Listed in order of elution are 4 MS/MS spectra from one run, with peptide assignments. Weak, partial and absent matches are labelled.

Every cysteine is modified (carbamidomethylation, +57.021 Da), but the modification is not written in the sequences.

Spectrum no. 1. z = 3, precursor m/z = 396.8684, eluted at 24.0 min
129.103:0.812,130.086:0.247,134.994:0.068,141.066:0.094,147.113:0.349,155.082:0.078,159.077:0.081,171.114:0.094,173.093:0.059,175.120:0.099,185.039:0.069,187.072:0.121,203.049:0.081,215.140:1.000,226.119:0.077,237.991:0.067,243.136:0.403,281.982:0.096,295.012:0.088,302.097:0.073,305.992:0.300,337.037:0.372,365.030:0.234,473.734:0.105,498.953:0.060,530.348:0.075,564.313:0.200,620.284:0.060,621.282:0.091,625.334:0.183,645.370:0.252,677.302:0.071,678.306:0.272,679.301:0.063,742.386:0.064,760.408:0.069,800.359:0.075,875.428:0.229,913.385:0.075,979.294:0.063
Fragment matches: a2 (215.140) | y1-H2O (129.103) | b2 (243.136) | y1 (147.113) | y5 (645.370) | y1-NH3 (130.086) | y7 (875.428) | internal AD (187.072) | y8²⁺ (473.734) | internal AD-CO (159.077) | y4 (530.348) | y6 (760.408) | y6-H2O (742.386)
Ranked matches:
* IEADDDRLNK	secure
Chemical formula: C48H81N15O20
Species: Homo sapiens
Measured neutral mass: 1187.583 Da

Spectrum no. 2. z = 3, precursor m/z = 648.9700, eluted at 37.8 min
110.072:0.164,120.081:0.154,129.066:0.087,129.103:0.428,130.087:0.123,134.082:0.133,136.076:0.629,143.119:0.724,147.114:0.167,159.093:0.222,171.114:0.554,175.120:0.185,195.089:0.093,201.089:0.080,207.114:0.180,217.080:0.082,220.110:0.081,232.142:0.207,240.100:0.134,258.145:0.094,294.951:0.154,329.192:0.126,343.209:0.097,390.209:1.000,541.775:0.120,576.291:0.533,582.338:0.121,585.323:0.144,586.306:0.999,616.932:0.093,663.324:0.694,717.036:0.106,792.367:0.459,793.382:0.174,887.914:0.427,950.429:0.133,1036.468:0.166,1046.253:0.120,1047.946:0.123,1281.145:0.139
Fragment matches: y4 (390.209) | a2 (143.119) | y6 (663.324) | b2 (171.114) | y5 (576.291) | y7 (792.367) | y17²⁺ (887.914) | immonium W (159.093) | y2 (232.142) | y1 (175.120) | immonium H (110.072) | y9 (950.429) | b3 (258.145) | internal GH (195.089) | internal AG (129.066) | internal AE (201.089)
Ranked matches:
* AVSELAGHQ(deam)TSAESWGTGR	probable
Chemical formula: C81H125N25O31
Species: Homo sapiens
Measured neutral mass: 1943.888 Da

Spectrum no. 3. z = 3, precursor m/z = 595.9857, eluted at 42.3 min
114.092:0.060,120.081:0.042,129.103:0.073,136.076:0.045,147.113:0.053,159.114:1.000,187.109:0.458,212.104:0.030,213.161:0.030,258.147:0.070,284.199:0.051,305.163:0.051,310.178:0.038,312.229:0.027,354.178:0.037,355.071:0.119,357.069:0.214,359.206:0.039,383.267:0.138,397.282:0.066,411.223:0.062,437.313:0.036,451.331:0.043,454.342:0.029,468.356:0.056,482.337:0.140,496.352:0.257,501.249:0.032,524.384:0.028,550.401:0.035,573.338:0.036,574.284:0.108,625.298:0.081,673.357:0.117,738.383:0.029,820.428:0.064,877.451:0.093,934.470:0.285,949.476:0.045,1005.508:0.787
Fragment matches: y9 (1005.508) | y8 (934.470) | y5 (673.357) | y4 (574.284) | y7 (877.451) | y1-H2O (129.103) | internal SVA (258.147) | y6 (820.428) | y3 (411.223) | y1 (147.113) | immonium Y (136.076) | immonium F (120.081) | y2 (310.178)
Ranked matches:
* ILN(deam)PRSVAGGFVYTYK	favoured
* ILNPRSVAGGFVYTYK as its M+1 isotope	outside chance
Deamidation and a 13C precursor both add about 1 Da.
Species: Homo sapiens
Measured neutral mass: 1784.935 Da

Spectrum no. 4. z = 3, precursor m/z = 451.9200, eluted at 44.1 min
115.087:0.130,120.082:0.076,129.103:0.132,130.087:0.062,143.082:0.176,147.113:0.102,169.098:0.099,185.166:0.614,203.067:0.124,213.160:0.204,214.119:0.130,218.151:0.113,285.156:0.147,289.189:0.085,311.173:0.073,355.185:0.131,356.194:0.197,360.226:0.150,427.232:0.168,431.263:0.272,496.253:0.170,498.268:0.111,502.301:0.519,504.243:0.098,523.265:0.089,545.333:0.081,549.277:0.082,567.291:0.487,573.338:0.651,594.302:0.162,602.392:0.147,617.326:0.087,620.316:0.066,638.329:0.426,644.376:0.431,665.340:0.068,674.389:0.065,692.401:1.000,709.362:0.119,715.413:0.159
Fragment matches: y7 (573.338) | y6 (502.301) | y8 (644.376) | y5 (431.263) | y9 (715.413) | y4 (360.226) | internal AAAA (285.156) | y1-H2O (129.103) | internal AAA (214.119) | y2 (218.151) | y1 (147.113) | y3 (289.189) | y1-NH3 (130.087)
Ranked matches:
* (ac)-AAAAAAVAAAAAAAAAK	probable
Chemical formula: C58H100N18O19
Species: Homo sapiens
Measured neutral mass: 1352.738 Da

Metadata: Species: Homo sapiens. Fragmentation mode: HCD.